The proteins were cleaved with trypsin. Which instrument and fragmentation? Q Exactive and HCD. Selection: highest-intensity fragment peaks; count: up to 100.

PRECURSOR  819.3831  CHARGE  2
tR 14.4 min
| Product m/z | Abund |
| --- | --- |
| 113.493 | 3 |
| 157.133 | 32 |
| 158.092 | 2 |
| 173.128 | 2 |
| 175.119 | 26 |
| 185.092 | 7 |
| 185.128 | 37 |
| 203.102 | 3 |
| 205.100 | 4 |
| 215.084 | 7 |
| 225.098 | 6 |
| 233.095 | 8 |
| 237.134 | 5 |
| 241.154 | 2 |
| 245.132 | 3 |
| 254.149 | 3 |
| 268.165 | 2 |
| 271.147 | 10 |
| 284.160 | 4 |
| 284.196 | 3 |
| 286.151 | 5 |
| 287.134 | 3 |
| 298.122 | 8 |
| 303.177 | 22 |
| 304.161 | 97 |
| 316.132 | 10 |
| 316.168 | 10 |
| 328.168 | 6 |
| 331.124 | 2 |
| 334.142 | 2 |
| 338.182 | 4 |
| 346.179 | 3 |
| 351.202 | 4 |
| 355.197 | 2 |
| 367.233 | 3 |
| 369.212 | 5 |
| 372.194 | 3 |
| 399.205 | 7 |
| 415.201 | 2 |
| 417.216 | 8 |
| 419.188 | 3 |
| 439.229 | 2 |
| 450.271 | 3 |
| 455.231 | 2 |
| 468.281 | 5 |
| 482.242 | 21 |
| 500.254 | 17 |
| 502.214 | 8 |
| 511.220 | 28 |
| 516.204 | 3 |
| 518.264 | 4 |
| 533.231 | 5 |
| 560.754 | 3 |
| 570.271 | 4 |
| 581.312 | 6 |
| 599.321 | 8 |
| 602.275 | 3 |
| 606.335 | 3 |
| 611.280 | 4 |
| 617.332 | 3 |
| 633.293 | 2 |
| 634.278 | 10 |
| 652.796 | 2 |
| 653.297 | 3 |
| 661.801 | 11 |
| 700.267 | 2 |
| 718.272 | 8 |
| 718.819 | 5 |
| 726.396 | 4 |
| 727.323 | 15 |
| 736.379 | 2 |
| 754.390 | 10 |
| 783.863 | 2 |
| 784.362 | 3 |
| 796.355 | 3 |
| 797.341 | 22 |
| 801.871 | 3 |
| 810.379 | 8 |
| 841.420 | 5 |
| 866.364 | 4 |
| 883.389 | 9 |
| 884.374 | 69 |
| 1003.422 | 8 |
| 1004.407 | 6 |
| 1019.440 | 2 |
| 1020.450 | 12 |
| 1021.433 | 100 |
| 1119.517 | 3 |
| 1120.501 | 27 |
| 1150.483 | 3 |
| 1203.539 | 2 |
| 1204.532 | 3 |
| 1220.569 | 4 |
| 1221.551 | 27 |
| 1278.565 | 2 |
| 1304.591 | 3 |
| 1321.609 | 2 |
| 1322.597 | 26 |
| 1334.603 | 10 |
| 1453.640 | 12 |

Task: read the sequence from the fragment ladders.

The precursor ion at m/z 819.3831 carries charge 2+, so its neutral mass is 1636.752 Da.

Starting from water plus a proton (19.018), the y series reads from the C-terminus:
y1 175.119: +156.101 = R
y2 304.161: +129.042 = maybe E
y3 419.188: +115.027 = D
y4 533.231: +114.043 = N
y5 634.278: +101.047 = T
y6 797.341: +163.063 = Y
y7 884.374: +87.033 = S
y8 1021.433: +137.059 = H
y9 1120.501: +99.068 = V
y10 1221.551: +101.050 = T
y11 1322.597: +101.046 = T
y12 1453.640: +131.043 = M
The whole peptide (MH+) lies 184.12 above the last y ion, matching tentatively A + L/I, order unknown

b series, read from the N-terminus, beginning at a proton (1.007):
b2 185.128: +184.121 = tentatively A + L/I, order unknown
b3 316.168: +131.040 = M
b4 417.216: +101.048 = T
b5 518.264: +101.048 = T
b6 617.332: +99.068 = V
b7 754.390: +137.058 = H
b8 841.420: +87.030 = S
b 1334.603: +493.183 = an unresolved gap
From the last b ion to the whole peptide (MH+ - H2O): 285.15 = tentatively E + R, or V + W, order unknown

From these steps alone: <184.121>MTTVHSYTND<129.042>R.

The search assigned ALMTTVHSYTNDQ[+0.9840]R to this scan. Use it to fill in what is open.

AL weighs 184.121, for the gap of 184.121.
Q[+0.9840] weighs 129.043, for the gap of 129.042.
Whole peptide: calculated 1636.752 Da, measured 1636.752.

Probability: 0.99
Peak annotations:
1021.433 → y8+
304.161 → y2+
884.374 → y7+
185.128 → b2+
157.133 → a2+
511.220 → y8++
1120.501 → y9+
1221.551 → y10+
175.119 → y1+
1322.597 → y11+
797.341 → y6+
500.254 → b5-H2O+
727.323 → y12++
1453.640 → y12+
661.801 → y11++
634.278 → y5+
1334.603 → b12+
316.168 → b3+
316.132 → int(MTT-H2O)
754.390 → b7+
233.095 → int(MT)
810.379 → p-H2O++
417.216 → b4+
502.214 → y8-H2O++
599.321 → b6-H2O+
1003.422 → y8-H2O+
399.205 → b4-H2O+
215.084 → int(MT-H2O)
185.092 → int(TT-H2O)
225.098 → int(HS)
1004.407 → y8-NH3+
328.168 → int(LMT-H2O)
237.134 → int(VH)
533.231 → y4+
286.151 → y2-H2O+
841.420 → b8+
338.182 → int(TVH)
611.280 → y10++
726.396 → a7+
518.264 → b5+
205.100 → int(MT-CO)
866.364 → y7-H2O+
1204.532 → y10-NH3+
419.188 → y3+
653.297 → y11-H2O++ 13C
287.134 → y2-NH3+
560.754 → y9++
617.332 → b6+
1304.591 → y11-H2O+
784.362 → y13++ 13C
602.275 → y10-H2O++
516.204 → y4-NH3+
203.102 → int(TT)
346.179 → int(LMT)
245.132 → int(LM)
736.379 → b7-H2O+
652.796 → y11-H2O++
158.092 → y1-NH3+
783.863 → y13++
334.142 → int(MTT)
439.229 → int(TTVH)
1203.539 → y10-H2O+
331.124 → int(TND)